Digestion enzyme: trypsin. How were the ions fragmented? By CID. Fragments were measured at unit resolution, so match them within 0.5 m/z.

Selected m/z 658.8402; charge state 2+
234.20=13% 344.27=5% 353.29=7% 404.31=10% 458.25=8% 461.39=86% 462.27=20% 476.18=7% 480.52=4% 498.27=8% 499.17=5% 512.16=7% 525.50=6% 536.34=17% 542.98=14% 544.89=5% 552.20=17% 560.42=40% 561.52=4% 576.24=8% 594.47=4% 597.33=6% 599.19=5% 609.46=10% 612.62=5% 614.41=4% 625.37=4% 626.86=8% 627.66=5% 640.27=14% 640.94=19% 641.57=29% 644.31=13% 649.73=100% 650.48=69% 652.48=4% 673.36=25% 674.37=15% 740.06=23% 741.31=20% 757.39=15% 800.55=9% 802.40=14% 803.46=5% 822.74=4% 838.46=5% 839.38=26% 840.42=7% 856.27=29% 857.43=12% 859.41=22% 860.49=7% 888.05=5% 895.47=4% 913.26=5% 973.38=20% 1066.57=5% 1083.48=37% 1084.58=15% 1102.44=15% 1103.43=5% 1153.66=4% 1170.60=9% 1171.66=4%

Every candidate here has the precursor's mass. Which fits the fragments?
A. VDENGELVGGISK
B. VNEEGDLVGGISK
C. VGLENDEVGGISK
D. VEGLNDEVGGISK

Answer A: VDENGELVGGISK. In terms of matched b and y ions, the counts are 19 for A, 14 for B, 10 for C and 11 for D.

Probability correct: 0.99
Assignments:
234.20 → y2
404.31 → y4
461.39 → y5
560.42 → y6
673.36 → y7
802.40 → y8
859.41 → y9
973.38 → y10
1102.44 → y11
552.20 → y11++
609.46 → y12++
344.27 → b3
458.25 → b4
644.31 → b6
757.39 → b7
856.27 → b8
913.26 → b9
1083.48 → b11
1170.60 → b12
498.27 → b5-NH3
838.46 → b8-H2O
839.38 → b8-NH3
895.47 → b9-H2O
1066.57 → b11-NH3
649.73 → p-H2O++
462.27 → y5 M+1
561.52 → y6 M+1
803.46 → y8 M+1
840.42 → b8-NH3 M+1
857.43 → b8 M+1
860.49 → y9 M+1
1084.58 → b11 M+1
1103.43 → y11 M+1
1171.66 → b12 M+1